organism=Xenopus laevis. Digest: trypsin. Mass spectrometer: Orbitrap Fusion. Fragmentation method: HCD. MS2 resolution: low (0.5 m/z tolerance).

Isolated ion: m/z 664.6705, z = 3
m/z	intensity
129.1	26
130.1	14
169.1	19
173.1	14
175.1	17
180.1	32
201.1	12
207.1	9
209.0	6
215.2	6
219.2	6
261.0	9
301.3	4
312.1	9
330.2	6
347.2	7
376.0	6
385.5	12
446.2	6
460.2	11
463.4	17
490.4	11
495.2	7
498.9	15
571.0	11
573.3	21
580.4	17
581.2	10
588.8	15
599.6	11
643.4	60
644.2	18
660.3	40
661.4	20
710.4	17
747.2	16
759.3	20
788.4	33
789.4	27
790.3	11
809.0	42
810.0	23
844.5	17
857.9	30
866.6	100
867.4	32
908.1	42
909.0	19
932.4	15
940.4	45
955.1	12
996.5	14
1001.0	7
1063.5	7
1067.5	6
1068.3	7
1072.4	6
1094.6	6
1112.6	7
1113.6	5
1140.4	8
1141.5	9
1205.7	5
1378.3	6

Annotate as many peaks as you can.
175.1 [y1 +R], 347.2 [y3 +AT], 460.2 [y4 +L], 573.3 [y5 +L], 660.3 [y6 +S], 788.4 [y7 +Q], 463.4 [y8++ +H], 809.0 [y14++], 866.6 [y15++ +D], 940.4 [y16++ +M[+15.9949]], 261.0 [b2 +LM[+15.9949]], 376.0 [b3 +D], 1067.5 [b9], 710.4 [b12++ +HQS], 330.2 [y3-NH3], 1094.6 [y10-NH3], 498.9 [b8++ or y9++], 996.5 [y9 or b8], 661.4 [y6 M+1]

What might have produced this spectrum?
- LM[+15.9949]DTTFRDAHQSLLATR	almost certain

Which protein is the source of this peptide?
Pyruvate carboxylase (LOC108715122, A0A1L8GCZ4), residues 565 to 581 (other genes whose proteins hold it: 1).